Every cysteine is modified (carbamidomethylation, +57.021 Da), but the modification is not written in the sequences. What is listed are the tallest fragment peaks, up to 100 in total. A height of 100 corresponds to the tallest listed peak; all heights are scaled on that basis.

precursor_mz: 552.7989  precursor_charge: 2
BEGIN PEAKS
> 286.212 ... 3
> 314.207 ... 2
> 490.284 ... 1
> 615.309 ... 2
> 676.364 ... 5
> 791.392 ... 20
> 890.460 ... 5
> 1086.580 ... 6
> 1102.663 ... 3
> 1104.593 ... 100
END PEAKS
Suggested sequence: K(hib)VDWLTEK - 90%
Mods: hydroxyisobutyrylation on K1
Molecular formula: C51H81N11O16
Error: -2.7 ppm
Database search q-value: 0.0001
Observed mass: 1103.583 Da
Marked peaks: 490.284 y4, 676.364 y5 +W, 791.392 y6 +D, 890.460 y7 +V, 314.207 b2 +K(hib)V, 615.309 b4 +DW, 286.212 a2, 1104.593 precursor

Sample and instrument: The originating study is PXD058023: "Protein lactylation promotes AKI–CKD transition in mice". The sample comes from Mus musculus. Sample details: material: kidney. The digest was prepared with trypsin. Instrument: timsTOF Pro. Fragments with a clear isotope pattern were recalculated as singly charged ions.